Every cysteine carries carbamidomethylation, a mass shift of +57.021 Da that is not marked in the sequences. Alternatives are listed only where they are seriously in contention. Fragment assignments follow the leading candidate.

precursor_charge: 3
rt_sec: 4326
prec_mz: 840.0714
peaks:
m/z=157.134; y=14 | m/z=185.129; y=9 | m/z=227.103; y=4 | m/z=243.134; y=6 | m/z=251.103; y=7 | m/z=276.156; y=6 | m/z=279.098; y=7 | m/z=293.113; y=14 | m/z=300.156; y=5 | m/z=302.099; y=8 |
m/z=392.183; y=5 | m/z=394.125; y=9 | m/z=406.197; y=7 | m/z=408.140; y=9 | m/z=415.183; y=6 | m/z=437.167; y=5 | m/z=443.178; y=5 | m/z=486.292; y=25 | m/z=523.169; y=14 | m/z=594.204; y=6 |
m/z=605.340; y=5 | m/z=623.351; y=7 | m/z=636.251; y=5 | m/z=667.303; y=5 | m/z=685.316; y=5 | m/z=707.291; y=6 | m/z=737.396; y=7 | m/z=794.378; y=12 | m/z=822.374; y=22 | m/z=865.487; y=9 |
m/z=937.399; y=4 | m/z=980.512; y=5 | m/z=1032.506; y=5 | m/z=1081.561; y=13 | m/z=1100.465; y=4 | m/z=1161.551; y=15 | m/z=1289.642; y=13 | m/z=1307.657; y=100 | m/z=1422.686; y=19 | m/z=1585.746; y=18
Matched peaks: {"y2": 276.16, "y4": 486.29, "y5": 623.35, "y6": 737.40, "y7": 865.49, "y8": 980.51, "y9": 1081.56, "y11": 1307.66, "y12": 1422.69, "y13": 1585.75, "b2": 185.13, "b3": 300.16, "b4": 415.18, "b6": 707.29, "y5-H2O": 605.34, "y11-H2O": 1289.64, "a2": 157.13, "int PE": 227.10, "int EI": 243.13, "int DY-CO": 251.10, "int DY": 279.10, "int YE": 293.11, "int ADD": 302.10, "int LYD": 392.18, "int DDY": 394.13, "int YEI": 406.20, "int DYE": 408.14, "int DPET": 443.18, "int DDYE": 523.17, "int PETDKN": 685.32}
What it could be:
#1 LADDYEILYDPETDKNHPLEK - 0.99
Theoretical neutral mass: 2517.1911 Da
Matched intensity: 81%
Bonds covered: 14 of 20
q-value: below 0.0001
Order taken from the database: L1-A2, Y5-E6, P11-E12, P18-L19, E20-K21

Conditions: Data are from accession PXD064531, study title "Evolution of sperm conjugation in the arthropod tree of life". The digestion used trypsin. Which instrument? Orbitrap Fusion Lumos.